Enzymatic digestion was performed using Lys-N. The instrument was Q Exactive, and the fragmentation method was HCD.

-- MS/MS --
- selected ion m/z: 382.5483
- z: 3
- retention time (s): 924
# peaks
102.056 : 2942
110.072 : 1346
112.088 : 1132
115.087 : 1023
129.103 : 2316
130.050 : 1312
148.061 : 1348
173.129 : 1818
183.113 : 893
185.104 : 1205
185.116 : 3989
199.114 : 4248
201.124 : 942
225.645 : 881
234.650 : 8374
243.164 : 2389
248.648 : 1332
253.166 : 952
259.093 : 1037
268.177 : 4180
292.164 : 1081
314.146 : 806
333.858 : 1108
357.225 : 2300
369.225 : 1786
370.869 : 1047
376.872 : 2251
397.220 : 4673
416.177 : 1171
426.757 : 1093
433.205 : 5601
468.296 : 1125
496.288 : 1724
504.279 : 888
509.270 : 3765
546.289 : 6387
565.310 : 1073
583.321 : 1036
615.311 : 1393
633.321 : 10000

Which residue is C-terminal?
E, glutamate.

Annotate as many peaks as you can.
148.061 [y1 +E] | 433.205 [y3 +RE] | 546.289 [y4 +L] | 633.321 [y5 +S] | 509.270 [y8²⁺ +REV] | 130.050 [y1-H2O] | 259.093 [y2-H2O] | 416.177 [y3-NH3] | 615.311 [y5-H2O] | 268.177 [b2-NH3] | 397.220 [b3-NH3] | 199.114 [b3-NH3²⁺] | 496.288 [b4-NH3] | 248.648 [b4-NH3²⁺] | 583.321 [b5-NH3] | 292.164 [b5-NH3²⁺] | 426.757 [b7-NH3²⁺] | 376.872 [p-NH3³⁺] | 173.129 [int(SL-CO)] | 183.113 [int(SL-H2O)] | 201.124 [int(SL)] | 357.225 [int(SLR)] | 102.056 [E immonium] | 112.088 [R-NH3 immonium]

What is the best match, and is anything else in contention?
KREVSLREE (very strong)

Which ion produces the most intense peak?
Ion: y5. m/z: 633.321. Corresponds to the last 5 residues (SLREE), charge 1+.

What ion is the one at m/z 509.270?
That peak, m/z 509.270, is y8²⁺: the last 8 residues (REVSLREE), charge 2+.